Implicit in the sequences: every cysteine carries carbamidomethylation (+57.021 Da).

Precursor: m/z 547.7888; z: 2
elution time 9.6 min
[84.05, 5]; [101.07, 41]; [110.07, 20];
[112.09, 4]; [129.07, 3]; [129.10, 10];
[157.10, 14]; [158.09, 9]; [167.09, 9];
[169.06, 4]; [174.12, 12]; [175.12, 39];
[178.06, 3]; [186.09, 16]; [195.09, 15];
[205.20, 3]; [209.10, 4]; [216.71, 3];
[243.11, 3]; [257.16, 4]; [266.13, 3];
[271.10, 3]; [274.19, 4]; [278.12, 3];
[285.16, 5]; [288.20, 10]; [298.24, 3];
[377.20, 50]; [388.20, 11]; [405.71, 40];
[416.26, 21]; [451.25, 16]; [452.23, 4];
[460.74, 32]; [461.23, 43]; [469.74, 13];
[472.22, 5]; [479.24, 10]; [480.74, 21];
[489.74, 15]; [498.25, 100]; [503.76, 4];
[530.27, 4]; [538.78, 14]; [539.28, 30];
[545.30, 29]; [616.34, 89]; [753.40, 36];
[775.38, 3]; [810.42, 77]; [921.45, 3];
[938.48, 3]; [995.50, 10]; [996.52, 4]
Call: VGQGHAEQLR [99%]
Elemental formula: C45H75N17O15; Precursor mass error: +0.2 ppm; Intensity explained: 80%; Backbone bonds with an ion: 9 of 9; Protein: Beta-phosphoglucomutase (pgcM, Q0RBC9); Residues: 222-231; Species: Frankia alni; Observed mass: 1093.563 Da; Residues whose order the peaks leave open: none
Peak labels:
498.25	y9^2
616.34	y5
810.42	y7
377.20	y6^2
101.07	immonium Q
405.71	y7^2
175.12	y1
753.40	y6
539.28	prec-17^2
545.30	y4
416.26	y3
110.07	immonium H
186.09	internal-GQ
195.09	internal-GH
489.74	y9-17^2
538.78	prec-18^2
157.10	b2
469.74	y8^2
288.20	y2
479.24	b5
995.50	y9
129.10	a2
167.09	internal-GH-28
158.09	y1-17
285.16	b3
84.05	immonium E-18
112.09	immonium R-17
257.16	a3
209.10	internal-HA
921.45	y8-17
938.48	y8
243.11	internal-GQG

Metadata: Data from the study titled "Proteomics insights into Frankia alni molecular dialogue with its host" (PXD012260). The sample comes from Frankia alni ACN14a. Experimental condition: strain: ACN14a. Enzymatic digestion was performed using trypsin. The data come from Q Exactive.